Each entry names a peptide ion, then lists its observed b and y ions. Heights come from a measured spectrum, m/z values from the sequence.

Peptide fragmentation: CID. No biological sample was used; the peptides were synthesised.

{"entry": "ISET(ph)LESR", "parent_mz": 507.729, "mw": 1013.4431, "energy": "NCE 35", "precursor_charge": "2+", "peaks": [[175.119,70,"y1"],[201.123,210,"b2"],[262.151,710,"y2"],[330.166,30,"b3"],[391.194,1000,"y3"],[407.671,140,"y6++"],[451.187,330,"y7++"],[624.264,100,"b5"],[685.292,170,"y5"],[753.307,70,"b6"],[814.334,350,"y6"],[840.339,20,"b7"],[901.366,420,"y7"]]}

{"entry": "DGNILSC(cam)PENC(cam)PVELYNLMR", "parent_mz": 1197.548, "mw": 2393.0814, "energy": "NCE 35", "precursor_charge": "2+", "peaks": [[400.183,20,"b4"],[419.243,30,"y3"],[513.267,50,"b5"],[533.286,170,"y4"],[600.299,60,"b6"],[696.350,230,"y5"],[760.329,90,"b7"],[809.434,280,"y6"],[817.887,120,"y13++"],[857.382,20,"b8"],[897.902,120,"y14++"],[938.476,300,"y7"],[941.418,140,"y15++"],[986.425,40,"b9"],[997.960,270,"y16++"],[1037.545,20,"y8"],[1054.502,100,"y17++"],[1100.468,90,"b10"],[1111.524,50,"y18++"],[1134.598,540,"y9"],[1140.035,30,"y19++"],[1260.498,190,"b11"],[1294.628,290,"y10"],[1408.671,130,"y11"],[1456.620,90,"b13"],[1537.714,30,"y12"],[1585.662,90,"b14"],[1634.766,1000,"y13"],[1698.746,70,"b15"],[1794.797,230,"y14"],[1861.810,60,"b16"],[1881.829,220,"y15"],[1975.852,20,"b17"],[1994.913,40,"y16"]]}

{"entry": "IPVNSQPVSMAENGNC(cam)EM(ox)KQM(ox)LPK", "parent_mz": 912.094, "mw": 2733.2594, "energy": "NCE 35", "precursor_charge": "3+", "peaks": [[310.213,12,"b3"],[357.250,12,"y3"],[380.723,12,"y6++"],[424.255,36,"b4"],[504.285,24,"y4"],[511.287,24,"b5"],[632.344,36,"y5"],[639.346,120,"b6"],[684.309,48,"y11++"],[736.399,24,"b7"],[741.331,72,"y12++"],[760.439,24,"y6"],[805.852,48,"y13++"],[835.467,60,"b8"],[841.371,72,"y14++"],[922.499,12,"b9"],[950.407,84,"y16++"],[999.941,36,"y17++"],[1036.517,24,"y8"],[1048.468,1000,"y18++"],[1053.540,24,"b10"],[1112.497,60,"y19++"],[1115.998,24,"b20++"],[1124.577,120,"b11"],[1156.013,229,"y20++"],[1189.516,36,"b21++"],[1196.547,24,"y9"],[1213.034,349,"y21++"],[1246.058,60,"b22++"],[1253.620,48,"b12"],[1262.569,241,"y22++"],[1310.590,12,"y10"],[1367.662,24,"b13"]]}

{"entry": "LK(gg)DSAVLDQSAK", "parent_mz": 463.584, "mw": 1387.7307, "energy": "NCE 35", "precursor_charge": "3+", "peaks": [[147.113,40,"y1"],[217.124,20,"y4++"],[218.150,20,"y2"],[274.637,40,"y5++"],[305.182,40,"y3"],[315.166,100,"b5++"],[331.179,1000,"y6++"],[356.229,200,"b2"],[364.701,610,"b6++"],[380.714,240,"y7++"],[416.232,30,"y8++"],[421.243,720,"b7++"],[433.241,100,"y4"],[471.256,30,"b3"],[478.756,140,"b8++"],[517.262,80,"y10++"],[542.785,70,"b9++"],[548.267,770,"y5"],[558.288,40,"b4"],[586.301,180,"b10++"],[621.820,140,"b11++"],[629.325,690,"b5"],[638.331,230,"y11++"],[661.352,830,"y6"],[728.394,710,"b6"],[760.420,70,"y7"],[841.478,20,"b7"],[1033.516,30,"y10"]]}

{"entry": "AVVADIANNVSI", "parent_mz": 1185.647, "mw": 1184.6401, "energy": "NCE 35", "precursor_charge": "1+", "peaks": [[569.329,30,"b6"],[617.325,20,"y6"],[640.366,40,"b7"],[730.409,20,"y7"],[754.409,20,"b8"],[845.436,10,"y8"],[868.452,150,"b9"],[916.473,20,"y9"],[967.521,1000,"b10"],[1015.542,20,"y10"],[1054.553,140,"b11"]]}

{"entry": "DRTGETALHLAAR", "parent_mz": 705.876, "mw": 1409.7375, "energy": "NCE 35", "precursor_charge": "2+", "peaks": [[272.135,10,"b2"],[317.193,10,"y3"],[430.204,20,"b4"],[491.241,70,"b9++"],[547.783,50,"b10++"],[559.247,40,"b5"],[567.336,30,"y5"],[570.312,10,"y11++"],[583.302,50,"b11++"],[618.820,40,"b12++"],[648.363,1000,"y12++"],[680.420,30,"y6"],[751.457,20,"y7"],[844.416,50,"b8"],[852.505,90,"y8"],[981.475,30,"b9"],[1038.569,30,"y10"],[1094.559,10,"b10"],[1139.617,60,"y11"],[1236.633,50,"b12"]]}

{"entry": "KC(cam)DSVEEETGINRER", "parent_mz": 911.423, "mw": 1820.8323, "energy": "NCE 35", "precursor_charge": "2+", "peaks": [[289.133,10,"b2"],[404.160,40,"b3"],[423.233,30,"y7++"],[487.754,50,"y8++"],[489.198,20,"b8++"],[539.721,10,"b9++"],[552.276,60,"y9++"],[590.260,20,"b5"],[687.390,10,"y5"],[709.847,1000,"y12++"],[719.303,50,"b6"],[744.411,30,"y6"],[759.846,70,"b13++"],[767.361,210,"y13++"],[824.368,20,"b14++"],[845.459,110,"y7"],[847.376,450,"y14++"],[848.345,110,"b7"],[974.501,50,"y8"],[977.388,60,"b8"],[1078.436,40,"b9"],[1103.544,100,"y9"],[1248.541,10,"b11"],[1418.687,30,"y12"],[1533.714,20,"y13"],[1647.728,150,"b14"]]}

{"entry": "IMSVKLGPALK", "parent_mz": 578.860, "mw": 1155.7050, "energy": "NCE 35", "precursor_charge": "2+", "peaks": [[245.132,140,"b2"],[260.197,50,"y2"],[331.234,20,"y3"],[332.164,90,"b3"],[363.747,60,"y7++"],[413.281,160,"y8++"],[413.746,40,"b8++"],[428.287,130,"y4"],[431.232,40,"b4"],[449.265,10,"b9++"],[456.797,930,"y9++"],[485.308,410,"y5"],[505.807,20,"b10++"],[522.318,620,"y10++"],[559.327,60,"b5"],[598.392,420,"y6"],[672.411,200,"b6"],[726.487,440,"y7"],[729.433,90,"b7"],[825.556,180,"y8"],[826.486,90,"b8"],[897.523,100,"b9"],[912.588,1000,"y9"],[1010.607,230,"b10"],[1043.628,60,"y10"]]}

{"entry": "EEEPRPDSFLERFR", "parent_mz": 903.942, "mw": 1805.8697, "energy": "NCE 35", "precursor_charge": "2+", "peaks": [[322.187,31,"y2"],[478.288,94,"y3"],[641.289,62,"b5"],[710.378,1000,"y11++"],[743.352,31,"b12++"],[774.900,312,"y12++"],[816.886,594,"b13++"],[839.421,406,"y13++"],[853.369,719,"b7"],[867.484,31,"y6"],[954.516,625,"y7"],[1166.595,62,"y9"],[1329.596,94,"b11"]]}

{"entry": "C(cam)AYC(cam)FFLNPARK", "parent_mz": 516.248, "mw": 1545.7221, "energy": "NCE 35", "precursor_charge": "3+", "peaks": [[232.075,60,"b2"],[236.156,30,"y4++"],[293.177,30,"y5++"],[349.719,30,"y6++"],[374.251,20,"y3"],[395.138,60,"b3"],[423.253,40,"y7++"],[471.304,210,"y4"],[496.787,320,"y8++"],[555.169,20,"b4"],[576.803,230,"y9++"],[585.347,160,"y5"],[658.334,1000,"y10++"],[693.853,70,"y11++"],[698.431,50,"y6"],[700.816,30,"b11++"],[702.237,70,"b5"],[849.306,110,"b6"],[962.390,20,"b7"]]}

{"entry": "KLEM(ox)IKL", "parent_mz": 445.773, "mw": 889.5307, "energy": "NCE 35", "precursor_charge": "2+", "peaks": [[132.102,51,"y1"],[242.186,136,"b2"],[260.197,186,"y2"],[260.662,68,"y4++"],[371.229,169,"b3"],[373.281,51,"y3"],[380.225,271,"b6++"],[381.725,68,"y6++"],[518.264,68,"b4"],[520.316,119,"y4"],[631.348,1000,"b5"],[649.359,339,"y5"],[759.443,305,"b6"],[762.443,576,"y6"]]}